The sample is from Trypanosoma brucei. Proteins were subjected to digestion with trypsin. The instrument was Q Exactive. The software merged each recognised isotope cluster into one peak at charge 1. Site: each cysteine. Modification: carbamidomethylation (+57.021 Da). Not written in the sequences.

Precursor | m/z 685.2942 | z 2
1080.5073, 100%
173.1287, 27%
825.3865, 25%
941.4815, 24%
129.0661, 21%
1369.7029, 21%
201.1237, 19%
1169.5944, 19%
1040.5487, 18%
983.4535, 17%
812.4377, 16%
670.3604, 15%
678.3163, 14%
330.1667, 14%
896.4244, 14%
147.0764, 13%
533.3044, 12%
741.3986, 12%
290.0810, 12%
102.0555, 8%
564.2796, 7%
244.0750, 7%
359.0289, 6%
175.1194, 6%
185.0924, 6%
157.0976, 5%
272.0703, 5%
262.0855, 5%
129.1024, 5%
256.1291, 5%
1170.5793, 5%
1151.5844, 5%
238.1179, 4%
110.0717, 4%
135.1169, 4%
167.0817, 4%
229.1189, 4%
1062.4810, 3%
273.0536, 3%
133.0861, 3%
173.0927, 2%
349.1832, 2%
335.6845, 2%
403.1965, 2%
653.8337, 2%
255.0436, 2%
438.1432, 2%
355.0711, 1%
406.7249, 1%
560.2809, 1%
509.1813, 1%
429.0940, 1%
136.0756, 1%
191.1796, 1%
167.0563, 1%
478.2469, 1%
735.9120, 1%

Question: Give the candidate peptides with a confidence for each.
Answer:
1. ECPSAFNSQSSR (0.99)

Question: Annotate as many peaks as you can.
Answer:
102.0555 → a1
157.0976 → PS-CO internal
167.0817 → PS-H2O internal
175.1194 → y1
185.0924 → PS internal
238.1179 → PSA-H2O internal
256.1291 → PSA internal
262.0855 → a2
272.0703 → b2-H2O
290.0810 → b2
349.1832 → y3
403.1965 → PSAF internal
564.2796 → y5
678.3163 → y6
825.3865 → y7
896.4244 → y8
983.4535 → y9
1080.5073 → y10